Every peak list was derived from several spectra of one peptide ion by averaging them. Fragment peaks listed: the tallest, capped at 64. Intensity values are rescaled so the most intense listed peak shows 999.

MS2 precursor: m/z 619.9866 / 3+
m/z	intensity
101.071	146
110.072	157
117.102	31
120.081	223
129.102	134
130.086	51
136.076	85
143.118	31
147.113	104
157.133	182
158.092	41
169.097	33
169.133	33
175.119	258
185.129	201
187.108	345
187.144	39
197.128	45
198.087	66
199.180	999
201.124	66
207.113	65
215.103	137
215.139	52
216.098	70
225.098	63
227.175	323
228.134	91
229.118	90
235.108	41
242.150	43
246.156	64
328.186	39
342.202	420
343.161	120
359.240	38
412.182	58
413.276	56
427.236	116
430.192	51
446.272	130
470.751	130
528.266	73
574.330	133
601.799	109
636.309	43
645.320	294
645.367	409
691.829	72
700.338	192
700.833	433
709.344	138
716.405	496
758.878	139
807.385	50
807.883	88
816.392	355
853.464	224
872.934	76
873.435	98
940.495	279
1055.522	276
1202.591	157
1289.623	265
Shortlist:
1) LLDVQSFDSHAAQSLAR, 99%
Mods: none; Formula: C80H128N24O27; Matched intensity: 91%; Bond coverage: 16 of 16; Protein match: Citrate lyase alpha chain (citF, P75726); Position in protein: 323-339; Organism: Escherichia coli; Residues the ladder does not order: none
Explained peaks:
101.071: imm. Q
110.072: imm. H
120.081: imm. F
157.133: internal-LA-CO
158.092: y1-NH3
175.119: y1
185.129: internal-LA
187.108: internal-DV-CO
198.087: internal-QS-H2O
199.180: a2
201.124: internal-SL
207.113: internal-SF-CO
215.103: internal-DV
216.098: internal-QS
225.098: internal-SH
227.175: b2
228.134: internal-VQ
229.118: internal-LD
235.108: internal-SF
246.156: y2
328.186: internal-LDV
342.202: b3
343.161: internal-DVQ
359.240: y3
427.236: y8²⁺
430.192: internal-DVQS
446.272: y4
470.751: y9²⁺
528.266: y10²⁺
574.330: y5
601.799: y11²⁺
636.309: y12-H2O²⁺
645.320: y12²⁺
645.367: y6
700.338: y13-H2O²⁺
700.833: y13-NH3²⁺
709.344: y13²⁺
716.405: y7
758.878: y14²⁺
807.385: y15-H2O²⁺
807.883: y15-NH3²⁺
816.392: y15²⁺
853.464: y8
872.934: y16²⁺
873.435: y16²⁺ M+1
940.495: y9
1055.522: y10
1202.591: y11
1289.623: y12

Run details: Sampled organism(s): Escherichia coli. Note that fragmentation was by HCD.